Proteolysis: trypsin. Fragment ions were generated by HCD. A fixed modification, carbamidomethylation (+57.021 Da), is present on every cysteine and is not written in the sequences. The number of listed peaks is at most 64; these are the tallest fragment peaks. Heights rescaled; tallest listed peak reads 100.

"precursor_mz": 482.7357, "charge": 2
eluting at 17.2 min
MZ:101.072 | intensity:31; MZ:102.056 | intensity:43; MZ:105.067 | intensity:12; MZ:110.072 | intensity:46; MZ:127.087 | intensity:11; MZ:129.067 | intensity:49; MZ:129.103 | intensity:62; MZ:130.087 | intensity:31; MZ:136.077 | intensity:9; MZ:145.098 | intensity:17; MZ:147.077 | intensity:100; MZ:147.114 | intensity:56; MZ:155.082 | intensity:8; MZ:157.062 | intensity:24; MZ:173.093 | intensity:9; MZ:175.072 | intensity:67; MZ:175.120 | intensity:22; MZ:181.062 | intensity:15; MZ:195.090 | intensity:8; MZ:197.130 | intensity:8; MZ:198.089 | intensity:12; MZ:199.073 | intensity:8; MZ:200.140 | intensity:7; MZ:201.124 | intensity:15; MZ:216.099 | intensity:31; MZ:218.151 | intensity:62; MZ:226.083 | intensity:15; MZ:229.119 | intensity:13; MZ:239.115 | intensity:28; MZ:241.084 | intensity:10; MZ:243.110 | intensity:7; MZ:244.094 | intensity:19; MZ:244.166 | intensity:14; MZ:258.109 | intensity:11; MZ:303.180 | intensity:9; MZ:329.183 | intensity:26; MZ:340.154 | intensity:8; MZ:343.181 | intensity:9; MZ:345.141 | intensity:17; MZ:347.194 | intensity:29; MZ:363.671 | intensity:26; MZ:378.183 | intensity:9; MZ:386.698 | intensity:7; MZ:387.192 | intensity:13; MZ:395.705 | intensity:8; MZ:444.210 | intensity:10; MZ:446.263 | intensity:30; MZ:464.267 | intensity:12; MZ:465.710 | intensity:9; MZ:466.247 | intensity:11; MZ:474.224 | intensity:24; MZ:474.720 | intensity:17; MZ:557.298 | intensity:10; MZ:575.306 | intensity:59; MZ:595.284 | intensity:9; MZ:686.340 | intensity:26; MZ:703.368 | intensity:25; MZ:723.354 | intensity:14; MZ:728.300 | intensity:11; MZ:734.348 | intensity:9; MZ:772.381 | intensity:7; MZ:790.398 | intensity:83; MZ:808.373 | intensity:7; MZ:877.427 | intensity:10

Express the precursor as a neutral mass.
Subtract 1.00728 from the m/z and multiply the result by 2: 963.457 Da.

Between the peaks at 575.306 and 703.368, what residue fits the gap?
Taking the difference yields 128.062, in agreement with glutamine (Q), residue mass 128.059.

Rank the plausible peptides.
  SSSQEVEAK | confident

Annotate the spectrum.
147.114: y1
218.151: y2
347.194: y3
446.263: y4
575.306: y5
703.368: y6
790.398: y7
395.705: y7++
877.427: y8
175.072: b2
129.103: y1-H2O
130.087: y1-NH3
200.140: y2-H2O
201.124: y2-NH3
329.183: y3-H2O
557.298: y5-H2O
686.340: y6-NH3
343.181: y6-H2O++
772.381: y7-H2O
386.698: y7-H2O++
387.192: y7-NH3++
157.062: b2-H2O
244.094: b3-H2O
147.077: a2
474.224: precursor-NH3++
198.089: internal-SQ-H2O
216.099: internal-SQ
229.119: internal-EV
258.109: internal-QE
345.141: internal-SQE
444.210: internal-SQEV
101.072: Imm-Q
102.056: Imm-E

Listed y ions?
y1, y2, y3, y4, y5, y6, y7 and y8.

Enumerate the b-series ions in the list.
b2.